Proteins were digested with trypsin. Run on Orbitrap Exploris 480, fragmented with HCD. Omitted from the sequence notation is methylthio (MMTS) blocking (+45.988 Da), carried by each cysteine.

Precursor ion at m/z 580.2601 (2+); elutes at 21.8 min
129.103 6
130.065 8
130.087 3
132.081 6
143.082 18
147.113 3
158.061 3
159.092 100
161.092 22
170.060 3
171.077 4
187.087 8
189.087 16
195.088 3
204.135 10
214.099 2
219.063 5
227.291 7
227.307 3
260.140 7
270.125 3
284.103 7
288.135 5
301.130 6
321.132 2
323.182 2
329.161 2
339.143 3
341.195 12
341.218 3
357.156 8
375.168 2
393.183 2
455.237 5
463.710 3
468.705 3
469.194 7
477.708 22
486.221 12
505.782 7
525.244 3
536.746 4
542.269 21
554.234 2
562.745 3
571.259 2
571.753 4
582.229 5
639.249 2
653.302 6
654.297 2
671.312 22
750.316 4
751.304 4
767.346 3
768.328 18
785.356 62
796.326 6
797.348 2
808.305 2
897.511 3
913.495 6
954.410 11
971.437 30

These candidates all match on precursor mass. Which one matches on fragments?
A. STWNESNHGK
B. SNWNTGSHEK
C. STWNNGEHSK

Chosen: A (STWNESNHGK).

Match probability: 99%
What each peak is:
  147.113 y1 +K
  204.135 y2 +G
  341.195 y3 +H
  455.237 y4 +N
  542.269 y5 +S
  671.312 y6 +E
  785.356 y7 +N
  393.183 y7^2+
  971.437 y8 +W
  486.221 y8^2+
  536.746 y9^2+ +T
  189.087 b2 +ST
  375.168 b3 +W
  129.103 y1-H2O
  130.087 y1-NH3
  323.182 y3-H2O
  525.244 y5-NH3
  653.302 y6-H2O
  767.346 y7-H2O
  768.328 y7-NH3
  954.410 y8-NH3
  477.708 y8-NH3^2+
  171.077 b2-H2O
  357.156 b3-H2O
  161.092 a2
  571.259 prec-H2O^2+
  571.753 prec-NH3^2+
  195.088 int HG
  260.140 int TW-CO
  270.125 int TW-H2O
  288.135 int TW
  301.130 int WN
  321.132 int SNH-H2O
  339.143 int SNH
  159.092 immonium W